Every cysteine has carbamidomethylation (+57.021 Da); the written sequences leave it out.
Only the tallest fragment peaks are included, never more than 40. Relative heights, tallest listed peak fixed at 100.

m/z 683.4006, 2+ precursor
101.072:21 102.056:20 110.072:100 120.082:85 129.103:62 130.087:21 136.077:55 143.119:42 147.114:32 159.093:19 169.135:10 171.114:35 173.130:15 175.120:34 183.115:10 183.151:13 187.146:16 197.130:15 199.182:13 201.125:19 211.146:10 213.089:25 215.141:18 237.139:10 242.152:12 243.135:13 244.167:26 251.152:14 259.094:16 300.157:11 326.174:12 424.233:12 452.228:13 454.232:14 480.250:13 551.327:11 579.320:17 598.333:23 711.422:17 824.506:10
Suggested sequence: GLEELLIGGSHLK
Confidence: 99%
Also possible: none
Theoretical neutral mass: 1364.7664 Da
Precursor error: +14.8 ppm
Share of listed intensity explained: 40%
Protein's organism: Rattus norvegicus
Order not shown by the fragments: G1-L2, E4-L5, G8-L12
Peak annotations: immonium H = 110.072; y1-H2O = 129.103; a2 = 143.119; b2 = 171.114; y1 = 147.114; y6 = 598.333; y1-NH3 = 130.087; immonium E = 102.056; y7 = 711.422; b3 = 300.157; y8 = 824.506

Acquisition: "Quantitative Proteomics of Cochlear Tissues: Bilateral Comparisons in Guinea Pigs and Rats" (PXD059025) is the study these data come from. Species listed for the study: Rattus norvegicus and Cavia porcellus. Conditions of this sample: run type: fraction series; material: cochlea (whole tissue); health: healthy; extract: SDS-PAGE in-gel trypsin digest; fraction: gel slice 2. Protein digestion was performed with trypsin. Acquired on Q Exactive with HCD.